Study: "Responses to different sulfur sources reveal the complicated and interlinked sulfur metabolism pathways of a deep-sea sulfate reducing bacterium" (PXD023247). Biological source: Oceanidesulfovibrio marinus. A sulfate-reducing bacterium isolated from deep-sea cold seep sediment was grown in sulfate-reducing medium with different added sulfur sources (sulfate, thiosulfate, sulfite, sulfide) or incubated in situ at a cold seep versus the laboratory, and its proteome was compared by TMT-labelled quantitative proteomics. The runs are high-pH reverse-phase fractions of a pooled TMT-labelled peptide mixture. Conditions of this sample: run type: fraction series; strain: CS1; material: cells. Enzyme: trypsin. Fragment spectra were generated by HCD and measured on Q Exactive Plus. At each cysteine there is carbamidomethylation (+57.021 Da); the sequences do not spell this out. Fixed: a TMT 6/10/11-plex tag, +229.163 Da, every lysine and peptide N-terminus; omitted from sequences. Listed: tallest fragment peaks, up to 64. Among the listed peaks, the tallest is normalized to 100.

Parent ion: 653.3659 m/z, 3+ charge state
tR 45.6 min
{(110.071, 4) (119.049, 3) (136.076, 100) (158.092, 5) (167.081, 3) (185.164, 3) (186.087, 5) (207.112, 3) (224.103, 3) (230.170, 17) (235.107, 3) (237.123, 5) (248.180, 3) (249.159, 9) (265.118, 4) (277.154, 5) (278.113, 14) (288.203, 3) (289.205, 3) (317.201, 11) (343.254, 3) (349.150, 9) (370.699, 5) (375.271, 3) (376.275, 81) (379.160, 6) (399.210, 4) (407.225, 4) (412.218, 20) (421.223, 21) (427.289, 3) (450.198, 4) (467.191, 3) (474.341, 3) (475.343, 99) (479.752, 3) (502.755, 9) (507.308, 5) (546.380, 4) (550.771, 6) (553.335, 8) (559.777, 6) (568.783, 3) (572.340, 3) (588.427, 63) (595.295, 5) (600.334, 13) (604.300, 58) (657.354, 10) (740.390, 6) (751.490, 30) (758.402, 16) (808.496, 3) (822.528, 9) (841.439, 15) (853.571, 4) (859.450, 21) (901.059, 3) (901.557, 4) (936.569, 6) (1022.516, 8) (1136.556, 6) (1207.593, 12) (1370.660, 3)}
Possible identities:
* SPWGTTYNAYLVK | near certain, 99%
Modified residues: only the fixed ones; Molecular formula: C87[13C]8H142N18[15N]2O24; Calculated mass: 1957.0715 Da; Error: +2.2 ppm; Intensity explained: 74%; Protein match: FprA family A-type flavoprotein (DQK91_13865, A0A6P1ZEH7); Residues: 29-41; Organism: Oceanidesulfovibrio marinus; Stretches of unproven order: P2-W3
Marked peaks: 136.076 [imm. Y], 158.092 [int. NA-CO], 186.087 [int. NA], 207.112 [int. AY-CO], 230.170 [cleaved tag], 235.107 [int. AY], 237.123 [int. TY-CO], 249.159 [int. YL-CO], 265.118 [int. TY], 277.154 [int. YL], 278.113 [int. YN], 289.205 [a1], 317.201 [b1], 349.150 [int. YNA], 376.275 [y1], 379.160 [int. TYN], 450.198 [int. TYNA], 475.343 [y2], 572.340 [a3], 588.427 [y3], 600.334 [b3], 657.354 [b4], 740.390 [b5-H2O], 751.490 [y4], 758.402 [b5], 822.528 [y5], 841.439 [b6-H2O], 859.450 [b6], 936.569 [y6], 1022.516 [b7], 1136.556 [b8], 1207.593 [b9], 1370.660 [b10]